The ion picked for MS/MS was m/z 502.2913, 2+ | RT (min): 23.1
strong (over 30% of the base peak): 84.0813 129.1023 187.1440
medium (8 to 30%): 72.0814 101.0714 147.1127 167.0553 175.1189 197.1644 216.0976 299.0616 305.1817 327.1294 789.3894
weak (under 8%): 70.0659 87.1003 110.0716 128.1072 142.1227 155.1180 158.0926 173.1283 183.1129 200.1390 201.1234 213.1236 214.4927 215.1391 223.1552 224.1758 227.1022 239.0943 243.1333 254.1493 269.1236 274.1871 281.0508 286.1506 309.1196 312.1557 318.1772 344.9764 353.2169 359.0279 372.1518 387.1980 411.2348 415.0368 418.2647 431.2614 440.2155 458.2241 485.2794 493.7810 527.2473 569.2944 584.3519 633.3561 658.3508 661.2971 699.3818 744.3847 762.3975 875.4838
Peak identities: 84.0813 [imm(K-NH3)], 129.1023 [y1-H2O], 147.1127 [y1], 101.0714 [imm(Q)], 305.1817 [y3], 762.3975 [y7], 875.4838 [y8], 418.2647 [y4], 633.3561 [y6], 201.1234 [y2-NH3], 224.1758 [b2-H2O], 200.1390 [y2-H2O], 744.3847 [y7-H2O], 493.7810 [precursor-NH3^2], 569.2944 [b5-NH3], 353.2169 [b3-H2O]
Suggested sequence: KLESQLSAK (90%)
Molecular formula: C43H78N12O15; Theoretical neutral mass: 1002.5710 Da; Mass error: -2.9 ppm; Intensity explained: 50%; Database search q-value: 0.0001; Protein match: GrpE protein homolog, mitochondrial (MGE1, P38523); Residues: 69-77; Species: Saccharomyces cerevisiae

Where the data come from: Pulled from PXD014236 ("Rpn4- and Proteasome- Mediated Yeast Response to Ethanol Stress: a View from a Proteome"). organism=Saccharomyces cerevisiae. Recorded for this sample: medium: YPD. Digestion: trypsin. Recorded on Q Exactive HF.